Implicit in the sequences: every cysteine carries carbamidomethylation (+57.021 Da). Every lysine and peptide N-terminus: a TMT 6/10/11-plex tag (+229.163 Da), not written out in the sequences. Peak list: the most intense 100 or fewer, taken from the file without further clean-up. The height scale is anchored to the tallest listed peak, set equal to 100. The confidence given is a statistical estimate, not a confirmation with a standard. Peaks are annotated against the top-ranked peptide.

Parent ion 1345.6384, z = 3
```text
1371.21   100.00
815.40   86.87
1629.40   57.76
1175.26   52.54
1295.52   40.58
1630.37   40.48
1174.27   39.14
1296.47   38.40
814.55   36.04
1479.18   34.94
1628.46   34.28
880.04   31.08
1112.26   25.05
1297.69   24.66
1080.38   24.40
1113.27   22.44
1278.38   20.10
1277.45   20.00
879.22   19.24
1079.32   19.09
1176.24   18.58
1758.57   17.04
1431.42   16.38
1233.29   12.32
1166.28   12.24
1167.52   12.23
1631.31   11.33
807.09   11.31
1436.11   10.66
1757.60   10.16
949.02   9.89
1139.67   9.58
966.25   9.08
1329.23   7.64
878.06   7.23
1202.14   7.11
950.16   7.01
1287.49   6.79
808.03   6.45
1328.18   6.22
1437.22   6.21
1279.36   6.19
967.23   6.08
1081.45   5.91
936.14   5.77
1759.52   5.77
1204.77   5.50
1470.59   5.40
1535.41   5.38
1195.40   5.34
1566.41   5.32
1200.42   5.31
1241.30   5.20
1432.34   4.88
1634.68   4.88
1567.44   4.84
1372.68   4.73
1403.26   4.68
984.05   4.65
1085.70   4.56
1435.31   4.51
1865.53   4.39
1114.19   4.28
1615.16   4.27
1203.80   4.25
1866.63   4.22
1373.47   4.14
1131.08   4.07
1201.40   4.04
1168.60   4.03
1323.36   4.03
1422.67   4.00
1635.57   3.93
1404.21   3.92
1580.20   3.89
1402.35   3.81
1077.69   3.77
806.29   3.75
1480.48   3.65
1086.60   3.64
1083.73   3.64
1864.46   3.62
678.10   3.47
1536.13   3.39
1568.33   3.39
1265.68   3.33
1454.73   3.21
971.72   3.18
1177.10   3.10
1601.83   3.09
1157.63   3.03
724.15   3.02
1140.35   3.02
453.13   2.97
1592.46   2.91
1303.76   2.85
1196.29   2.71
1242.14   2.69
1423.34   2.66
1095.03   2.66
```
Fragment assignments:
y5	678.10
y6 +E	807.09
y7 +A	878.06
y8 +A	949.02
y10 +PQ	1174.27
y11 +L	1287.49
y12 +D	1402.35
y14 +PE	1628.46
y14^2+	814.55
y15 +E	1757.60
y15^2+	879.22
y19^2+	1085.70
b4	724.15
b6 +EL	966.25
b7 +L	1079.32
b9 +SE	1295.52
b12 +PNQ	1634.68
b18^2+	1139.67
b23^2+	1431.42
b9-H2O	1277.45
y6 M+1	808.03
y8 M+1	950.16
b6 M+1	967.23
b9 M+1	1296.47
b12 M+1	1635.57
Rank 1: YFLAELLSEPNQTENDALEPEDLPQAAEQDEMR
Confidence: almost certain
Lower-ranked matches: none
Mods: only the fixed ones | Mass error: -0.2 ppm | Explained intensity: 30% | Bond coverage: 15 of 32 | Protein: Somatostatin (Sst, P60041) | Position in protein: 51-83 | Species: Mus musculus | Neutral mass: 4033.893 Da

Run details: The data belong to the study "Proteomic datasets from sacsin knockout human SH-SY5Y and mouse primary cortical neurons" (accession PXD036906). The sample originates from Mus musculus. The proteins underwent trypsin digestion. MS2 fragmentation method: CID. Low-resolution MS/MS; allow 0.5 m/z on fragment masses.